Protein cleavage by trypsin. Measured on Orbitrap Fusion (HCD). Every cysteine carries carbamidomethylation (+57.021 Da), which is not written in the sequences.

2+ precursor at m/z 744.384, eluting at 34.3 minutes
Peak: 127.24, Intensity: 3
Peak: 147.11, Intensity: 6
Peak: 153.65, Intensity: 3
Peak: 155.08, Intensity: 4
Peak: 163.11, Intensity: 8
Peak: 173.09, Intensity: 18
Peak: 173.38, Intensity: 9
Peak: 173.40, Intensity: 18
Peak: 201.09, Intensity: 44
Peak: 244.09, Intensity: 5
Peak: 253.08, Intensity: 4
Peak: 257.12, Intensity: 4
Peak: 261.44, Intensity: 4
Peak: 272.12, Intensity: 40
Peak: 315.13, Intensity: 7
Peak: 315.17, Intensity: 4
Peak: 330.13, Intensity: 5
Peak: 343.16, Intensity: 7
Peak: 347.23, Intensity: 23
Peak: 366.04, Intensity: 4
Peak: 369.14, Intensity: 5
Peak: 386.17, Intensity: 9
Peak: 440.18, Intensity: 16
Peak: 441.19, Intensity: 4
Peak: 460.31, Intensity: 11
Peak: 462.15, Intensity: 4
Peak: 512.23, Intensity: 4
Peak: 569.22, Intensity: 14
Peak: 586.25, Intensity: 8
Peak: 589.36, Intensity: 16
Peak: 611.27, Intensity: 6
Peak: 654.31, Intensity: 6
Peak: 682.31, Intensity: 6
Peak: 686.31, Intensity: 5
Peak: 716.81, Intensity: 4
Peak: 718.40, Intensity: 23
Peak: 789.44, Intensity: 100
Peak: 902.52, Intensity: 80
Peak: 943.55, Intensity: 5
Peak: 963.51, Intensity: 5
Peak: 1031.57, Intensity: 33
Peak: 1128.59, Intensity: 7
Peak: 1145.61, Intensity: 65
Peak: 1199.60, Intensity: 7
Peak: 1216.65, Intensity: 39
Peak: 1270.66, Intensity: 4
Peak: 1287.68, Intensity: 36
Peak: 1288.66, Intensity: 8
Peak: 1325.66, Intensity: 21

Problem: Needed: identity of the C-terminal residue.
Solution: K, that is, lysine.

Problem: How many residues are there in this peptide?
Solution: 14 residues.

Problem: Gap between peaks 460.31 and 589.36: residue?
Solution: The gap equals 129.05 and corresponds to glutamate (E), which has a residue mass of 129.04.

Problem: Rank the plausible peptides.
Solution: AEAANEIAQ[+0.9840]EISLK (confidence 0.99)

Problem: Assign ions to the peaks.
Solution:
m/z 789.44: y_7
m/z 902.52: y_8
m/z 1145.61: y_10
m/z 201.09: b_2
m/z 272.12: b_3
m/z 1216.65: y_11
m/z 1287.68: y_12
m/z 1031.57: y_9
m/z 718.40: y_6
m/z 347.23: y_3
m/z 173.09: a_2
m/z 589.36: y_5
m/z 440.18: b_5-NH3
m/z 569.22: b_6-NH3
m/z 460.31: y_4
m/z 386.17: int. EAAN
m/z 586.25: b_6
m/z 343.16: b_4
m/z 315.13: int. ANE
m/z 1128.59: y_10-NH3
m/z 147.11: y_1
m/z 682.31: b_7-NH3
m/z 244.09: int. NE
m/z 330.13: int. AQ[+0.9840]E
m/z 1270.66: y_12-NH3
m/z 257.12: int. AAN
m/z 315.17: a_4

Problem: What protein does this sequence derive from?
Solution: Uncharacterized protein (FEAC_02540, A0A0D8FYU5), residues 248 to 261.